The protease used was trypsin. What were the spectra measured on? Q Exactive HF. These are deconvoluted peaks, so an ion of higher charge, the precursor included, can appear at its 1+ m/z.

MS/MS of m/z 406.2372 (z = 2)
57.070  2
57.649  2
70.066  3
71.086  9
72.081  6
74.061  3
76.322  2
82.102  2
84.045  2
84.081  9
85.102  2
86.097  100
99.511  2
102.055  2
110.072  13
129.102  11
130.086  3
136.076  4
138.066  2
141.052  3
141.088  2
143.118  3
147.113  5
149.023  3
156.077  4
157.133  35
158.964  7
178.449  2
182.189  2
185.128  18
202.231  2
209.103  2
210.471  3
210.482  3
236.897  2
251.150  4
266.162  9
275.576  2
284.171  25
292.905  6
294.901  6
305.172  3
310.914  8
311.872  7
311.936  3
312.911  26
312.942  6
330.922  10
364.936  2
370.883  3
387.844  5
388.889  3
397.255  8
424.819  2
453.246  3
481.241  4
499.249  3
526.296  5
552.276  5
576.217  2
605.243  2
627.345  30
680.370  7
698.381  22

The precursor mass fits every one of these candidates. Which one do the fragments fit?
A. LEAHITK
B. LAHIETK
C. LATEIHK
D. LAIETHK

C; LATEIHK. b and y ions matched: 2 for A, 4 for B, 7 for C and 5 for D.

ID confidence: 0.99
Ion assignments:
* 74.061 = immonium T
* 84.045 = immonium E-H2O
* 84.081 = immonium K-NH3
* 86.097 = immonium L/I
* 102.055 = immonium E
* 110.072 = immonium H
* 129.102 = y1-H2O
* 130.086 = y1-NH3
* 147.113 = y1
* 157.133 = a2
* 185.128 = b2
* 251.150 = int(IH)
* 266.162 = y2-H2O
* 284.171 = y2
* 305.172 = y5-H2O++
* 397.255 = y3
* 481.241 = int(TEIH)
* 526.296 = y4
* 627.345 = y5
* 680.370 = y6-H2O
* 698.381 = y6